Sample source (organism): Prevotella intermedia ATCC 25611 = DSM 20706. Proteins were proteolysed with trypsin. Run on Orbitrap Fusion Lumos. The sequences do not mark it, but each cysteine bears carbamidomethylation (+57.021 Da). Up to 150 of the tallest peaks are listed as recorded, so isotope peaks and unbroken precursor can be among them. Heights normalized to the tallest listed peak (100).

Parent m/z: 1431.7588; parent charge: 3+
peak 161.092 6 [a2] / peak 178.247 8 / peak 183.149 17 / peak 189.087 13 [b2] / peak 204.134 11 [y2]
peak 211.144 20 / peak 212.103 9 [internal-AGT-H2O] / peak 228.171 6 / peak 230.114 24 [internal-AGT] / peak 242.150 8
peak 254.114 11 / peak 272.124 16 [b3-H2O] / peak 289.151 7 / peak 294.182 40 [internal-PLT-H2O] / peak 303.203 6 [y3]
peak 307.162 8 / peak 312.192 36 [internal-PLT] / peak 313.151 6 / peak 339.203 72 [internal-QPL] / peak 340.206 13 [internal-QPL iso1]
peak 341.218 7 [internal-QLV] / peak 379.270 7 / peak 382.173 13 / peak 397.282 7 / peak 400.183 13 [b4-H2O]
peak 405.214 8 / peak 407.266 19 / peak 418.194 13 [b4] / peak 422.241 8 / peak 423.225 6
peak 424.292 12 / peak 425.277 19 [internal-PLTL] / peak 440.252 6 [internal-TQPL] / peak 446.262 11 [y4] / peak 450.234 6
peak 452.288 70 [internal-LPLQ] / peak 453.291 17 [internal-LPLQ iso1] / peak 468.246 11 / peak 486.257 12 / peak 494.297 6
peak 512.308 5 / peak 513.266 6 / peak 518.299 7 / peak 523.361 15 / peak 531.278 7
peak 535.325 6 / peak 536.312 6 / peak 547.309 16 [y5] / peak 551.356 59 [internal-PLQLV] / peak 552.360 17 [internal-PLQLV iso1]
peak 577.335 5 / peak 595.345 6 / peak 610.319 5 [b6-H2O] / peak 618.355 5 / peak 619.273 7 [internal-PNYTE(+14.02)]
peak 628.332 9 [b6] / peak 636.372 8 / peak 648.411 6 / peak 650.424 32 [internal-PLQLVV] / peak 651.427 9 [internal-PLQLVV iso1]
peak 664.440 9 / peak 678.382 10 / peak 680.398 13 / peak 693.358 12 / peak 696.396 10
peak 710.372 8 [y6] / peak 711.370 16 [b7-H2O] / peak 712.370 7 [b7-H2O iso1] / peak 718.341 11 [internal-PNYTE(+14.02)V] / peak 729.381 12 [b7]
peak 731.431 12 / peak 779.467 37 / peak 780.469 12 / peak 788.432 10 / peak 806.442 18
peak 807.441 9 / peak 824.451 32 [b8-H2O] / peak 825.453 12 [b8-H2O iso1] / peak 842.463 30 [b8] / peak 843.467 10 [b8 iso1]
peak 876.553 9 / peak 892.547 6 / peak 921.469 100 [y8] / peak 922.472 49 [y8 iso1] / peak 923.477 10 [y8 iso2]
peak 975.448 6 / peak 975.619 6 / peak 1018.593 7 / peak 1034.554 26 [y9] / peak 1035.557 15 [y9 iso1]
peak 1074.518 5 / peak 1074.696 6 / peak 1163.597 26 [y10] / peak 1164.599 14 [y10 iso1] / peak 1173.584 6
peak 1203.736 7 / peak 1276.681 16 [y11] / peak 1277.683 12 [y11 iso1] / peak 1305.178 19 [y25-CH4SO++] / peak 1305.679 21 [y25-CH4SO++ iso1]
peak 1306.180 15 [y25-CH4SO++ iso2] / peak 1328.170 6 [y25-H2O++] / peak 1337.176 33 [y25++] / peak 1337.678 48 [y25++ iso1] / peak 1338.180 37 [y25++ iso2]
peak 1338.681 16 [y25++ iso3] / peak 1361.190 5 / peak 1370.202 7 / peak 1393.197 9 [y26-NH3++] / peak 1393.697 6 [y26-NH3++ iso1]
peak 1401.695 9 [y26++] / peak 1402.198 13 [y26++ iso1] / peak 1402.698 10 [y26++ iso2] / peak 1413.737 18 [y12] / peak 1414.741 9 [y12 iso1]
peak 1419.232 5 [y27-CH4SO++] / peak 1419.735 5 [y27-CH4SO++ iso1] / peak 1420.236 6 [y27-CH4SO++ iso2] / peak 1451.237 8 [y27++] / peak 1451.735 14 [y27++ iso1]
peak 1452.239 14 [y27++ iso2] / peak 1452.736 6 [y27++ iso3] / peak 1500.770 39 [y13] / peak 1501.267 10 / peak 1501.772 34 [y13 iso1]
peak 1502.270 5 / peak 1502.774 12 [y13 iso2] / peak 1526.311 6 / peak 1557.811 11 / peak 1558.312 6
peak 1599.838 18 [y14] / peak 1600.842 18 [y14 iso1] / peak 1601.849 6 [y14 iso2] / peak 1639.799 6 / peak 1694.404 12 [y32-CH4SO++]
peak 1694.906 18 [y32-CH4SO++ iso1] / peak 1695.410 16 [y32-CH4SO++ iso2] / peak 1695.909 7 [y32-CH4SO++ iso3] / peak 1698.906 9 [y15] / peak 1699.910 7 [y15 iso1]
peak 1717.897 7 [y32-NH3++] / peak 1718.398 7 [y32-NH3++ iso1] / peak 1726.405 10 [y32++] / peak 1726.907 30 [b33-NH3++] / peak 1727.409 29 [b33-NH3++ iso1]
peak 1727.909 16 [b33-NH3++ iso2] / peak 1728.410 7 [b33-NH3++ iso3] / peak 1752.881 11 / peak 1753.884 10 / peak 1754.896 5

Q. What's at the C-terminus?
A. Lysine (K)

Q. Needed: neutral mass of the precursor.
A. Neutral mass: 4292.255 Da; formula: (m/z − 1.00728) × 3.

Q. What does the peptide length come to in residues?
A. 40 residues in total.

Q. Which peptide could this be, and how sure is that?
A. {"STTQPLTLPLQLVVEPAAGTTM(+15.99)SELVVSHIELPNYTE(+14.02)VGK": "85%"}

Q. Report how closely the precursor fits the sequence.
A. Theoretical m/z 1431.7573; mass error +1.0 ppm.

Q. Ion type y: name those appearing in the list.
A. y2, y3, y4, y5, y6, y8, y9, y10, y11, y12, y13, y14, y15, y25, y26, y27 and y32.

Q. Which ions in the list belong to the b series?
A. b2, b4, b6, b7 and b8.

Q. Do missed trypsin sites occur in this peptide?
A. No.